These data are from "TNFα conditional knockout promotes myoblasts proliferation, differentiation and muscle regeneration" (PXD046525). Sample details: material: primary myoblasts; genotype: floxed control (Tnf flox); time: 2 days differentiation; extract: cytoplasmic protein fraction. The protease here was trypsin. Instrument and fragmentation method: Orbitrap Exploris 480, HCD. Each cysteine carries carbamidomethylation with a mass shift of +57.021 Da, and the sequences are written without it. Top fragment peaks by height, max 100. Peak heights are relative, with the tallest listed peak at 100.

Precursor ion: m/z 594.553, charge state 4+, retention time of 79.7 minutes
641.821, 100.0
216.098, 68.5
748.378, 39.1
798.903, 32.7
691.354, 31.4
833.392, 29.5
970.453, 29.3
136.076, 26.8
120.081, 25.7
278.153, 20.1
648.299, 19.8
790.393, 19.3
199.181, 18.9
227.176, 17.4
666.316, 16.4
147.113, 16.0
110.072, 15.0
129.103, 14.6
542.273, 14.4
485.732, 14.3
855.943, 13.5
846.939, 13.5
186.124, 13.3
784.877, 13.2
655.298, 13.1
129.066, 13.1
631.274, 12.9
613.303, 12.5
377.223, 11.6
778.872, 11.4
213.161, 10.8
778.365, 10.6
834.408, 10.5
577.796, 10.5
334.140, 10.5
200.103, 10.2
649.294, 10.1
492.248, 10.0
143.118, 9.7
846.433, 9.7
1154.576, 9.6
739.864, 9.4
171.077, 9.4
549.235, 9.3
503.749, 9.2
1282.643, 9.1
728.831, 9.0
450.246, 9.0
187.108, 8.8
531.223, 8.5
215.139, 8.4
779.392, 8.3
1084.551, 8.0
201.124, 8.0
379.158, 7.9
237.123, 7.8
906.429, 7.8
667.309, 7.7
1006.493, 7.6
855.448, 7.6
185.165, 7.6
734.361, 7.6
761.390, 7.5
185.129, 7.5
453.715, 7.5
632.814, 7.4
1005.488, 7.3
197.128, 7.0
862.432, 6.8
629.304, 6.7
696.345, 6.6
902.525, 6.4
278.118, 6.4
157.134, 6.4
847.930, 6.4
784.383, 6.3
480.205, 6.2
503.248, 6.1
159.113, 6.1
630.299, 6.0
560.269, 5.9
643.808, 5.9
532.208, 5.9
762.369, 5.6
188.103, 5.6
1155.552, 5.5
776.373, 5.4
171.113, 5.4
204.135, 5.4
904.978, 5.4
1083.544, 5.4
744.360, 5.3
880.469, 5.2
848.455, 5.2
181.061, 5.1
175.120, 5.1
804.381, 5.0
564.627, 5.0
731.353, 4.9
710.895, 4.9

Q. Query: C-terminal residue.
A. That is lysine (K).

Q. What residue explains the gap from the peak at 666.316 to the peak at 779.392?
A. The distance between the peaks is 113.076, which fits the residue mass of leucine or isoleucine (L/I), 113.084.

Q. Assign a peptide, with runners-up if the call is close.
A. {"TNYTSVLTNVGAALHGFHDVMK": "confident, 99%"}

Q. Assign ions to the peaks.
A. 147.113 -> y1 +K; 278.153 -> y2 +M; 377.223 -> y3 +V; 492.248 -> y4 +D; 629.304 -> y5 +H; 776.373 -> y6 +F; 833.392 -> y7 +G; 970.453 -> y8 +H; 485.732 -> y8^2; 1083.544 -> y9 +L; 542.273 -> y9^2; 1154.576 -> y10 +A; 577.796 -> y10^2; 613.303 -> y11^2 +A; 1282.643 -> y12 +G; 641.821 -> y12^2; 691.354 -> y13^2 +V; 748.378 -> y14^2 +N; 798.903 -> y15^2 +T; 855.448 -> y16^2 +L; 904.978 -> y17^2 +V; 216.098 -> b2 +TN; 379.158 -> b3 +Y; 480.205 -> b4 +T; 666.316 -> b6 +SV; 779.392 -> b7 +L; 129.103 -> y1-H2O; 632.814 -> y12-H2O^2; 739.864 -> y14-NH3^2; 790.393 -> y15-NH3^2; 846.433 -> y16-H2O^2; 846.939 -> y16-NH3^2; 549.235 -> b5-H2O; 648.299 -> b6-H2O; 761.390 -> b7-H2O; 762.369 -> b7-NH3; 862.432 -> b8-H2O; 188.103 -> a2; 129.066 -> internal-GA; 157.134 -> internal-AL-CO; 159.113 -> internal-SV-CO; 185.129 -> internal-AL; 185.165 -> internal-VL-CO; 187.108 -> internal-SV; 197.128 -> internal-LT-H2O; 200.103 -> internal-GAA; 213.161 -> internal-VL; 215.139 -> internal-LT; 110.072 -> Imm-H; 120.081 -> Imm-F; 136.076 -> Imm-Y; 855.943 -> y16^2 iso1

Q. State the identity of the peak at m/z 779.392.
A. For m/z 779.392, the assignment is b7: the first 7 residues (TNYTSVL), charge 1+.

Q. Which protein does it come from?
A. Protein phosphatase 1 regulatory subunit 21 (Ppp1r21, Q3TDD9), residues 418 to 439.

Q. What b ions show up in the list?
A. b2, b3, b4, b6 and b7.

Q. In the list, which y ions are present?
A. y1, y2, y3, y4, y5, y6, y7, y8, y9, y10, y11, y12, y13, y14, y15, y16 and y17.